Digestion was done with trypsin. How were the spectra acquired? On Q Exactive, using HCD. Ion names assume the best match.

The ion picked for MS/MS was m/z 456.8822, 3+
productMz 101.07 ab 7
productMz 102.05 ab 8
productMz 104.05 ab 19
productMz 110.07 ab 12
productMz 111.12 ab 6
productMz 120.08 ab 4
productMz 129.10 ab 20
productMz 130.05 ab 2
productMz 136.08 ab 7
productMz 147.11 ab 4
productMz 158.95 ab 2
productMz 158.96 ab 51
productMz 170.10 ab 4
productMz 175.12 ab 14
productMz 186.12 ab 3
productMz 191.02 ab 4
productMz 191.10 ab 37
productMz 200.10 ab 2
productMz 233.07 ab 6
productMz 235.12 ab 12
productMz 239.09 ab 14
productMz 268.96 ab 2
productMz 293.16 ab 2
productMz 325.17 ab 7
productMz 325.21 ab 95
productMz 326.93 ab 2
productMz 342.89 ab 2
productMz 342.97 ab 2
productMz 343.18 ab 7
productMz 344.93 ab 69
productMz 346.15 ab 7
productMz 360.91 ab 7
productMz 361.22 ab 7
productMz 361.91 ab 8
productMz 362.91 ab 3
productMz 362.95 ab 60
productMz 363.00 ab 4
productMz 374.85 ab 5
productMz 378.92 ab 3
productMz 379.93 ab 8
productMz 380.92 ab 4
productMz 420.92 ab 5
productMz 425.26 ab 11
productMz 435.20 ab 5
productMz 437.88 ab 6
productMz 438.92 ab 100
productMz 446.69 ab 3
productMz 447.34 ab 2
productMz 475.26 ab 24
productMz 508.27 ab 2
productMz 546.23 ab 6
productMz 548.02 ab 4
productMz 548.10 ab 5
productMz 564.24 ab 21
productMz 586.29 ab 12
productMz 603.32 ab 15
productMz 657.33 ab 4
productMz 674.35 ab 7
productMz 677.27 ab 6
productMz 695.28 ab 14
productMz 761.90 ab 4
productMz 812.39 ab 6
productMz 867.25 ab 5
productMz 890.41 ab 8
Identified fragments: 475.26 y4; 564.24 b5; 104.05 M immonium; 603.32 y5; 695.28 b6; 175.12 y1; 235.12 b2; 586.29 y5-NH3; 110.07 H immonium; 102.05 E immonium; 101.07 Q immonium; 674.35 y6; 346.15 b3-H2O; 361.22 y3; 677.27 b6-H2O; 546.23 b5-H2O; 435.20 b4; 657.33 y6-NH3; 293.16 y5-H2O 2+
Putative IDs:
1) HPEAEMAQNSVR (confidence 99%)
Chemical formula: C55H89N19O20S
Monoisotopic mass: 1367.6252 Da
Precursor mass error: -0.3 ppm
Cleavages seen: 8 of 11
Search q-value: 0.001
Neutral mass: 1367.625 Da
Residues whose order the peaks leave open: H1-P2, E3-A4, S10-V11